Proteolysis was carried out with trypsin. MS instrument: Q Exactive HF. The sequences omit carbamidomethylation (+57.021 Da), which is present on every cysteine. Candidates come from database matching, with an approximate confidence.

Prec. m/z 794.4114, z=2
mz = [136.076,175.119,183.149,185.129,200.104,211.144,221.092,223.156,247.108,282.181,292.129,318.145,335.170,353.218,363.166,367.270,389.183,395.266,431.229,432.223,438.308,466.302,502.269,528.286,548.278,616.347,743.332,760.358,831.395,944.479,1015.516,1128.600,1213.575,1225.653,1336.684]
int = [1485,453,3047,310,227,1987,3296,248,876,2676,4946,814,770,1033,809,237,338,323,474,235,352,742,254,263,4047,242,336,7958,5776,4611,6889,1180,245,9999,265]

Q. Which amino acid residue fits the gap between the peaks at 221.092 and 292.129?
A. The separation is 71.037, consistent with alanine (A) at residue mass 71.037.

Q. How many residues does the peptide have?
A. Number of residues: 16.

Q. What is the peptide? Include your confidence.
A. YGAAPIALAPDASTNR
Match confidence: almost certain, 99%

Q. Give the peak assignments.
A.
175.12 → y1 +R
548.28 → y5
760.36 → y7 +PD
831.40 → y8 +A
944.48 → y9 +L
1015.52 → y10 +A
1128.60 → y11 +I
1225.65 → y12 +P
221.09 → b2 +YG
292.13 → b3 +A
363.17 → b4 +A
743.33 → y7-NH3
335.17 → a4
183.15 → internal-PI-CO
185.13 → internal-IA
200.10 → internal-GAA
211.14 → internal-PI
282.18 → internal-API
353.22 → internal-AAPI
395.27 → internal-PIAL
466.30 → internal-PIALA
136.08 → immonium Y

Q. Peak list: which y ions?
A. y1, y5, y7, y8, y9, y10, y11 and y12.

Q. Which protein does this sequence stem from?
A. starch synthase (KK1_012685, A0A151TH94), residues 514 to 529.

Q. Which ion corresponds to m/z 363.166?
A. mz=363.166; ion=b4; description=the first 4 residues (YGAA), charge 1+

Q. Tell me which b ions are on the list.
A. b2, b3 and b4.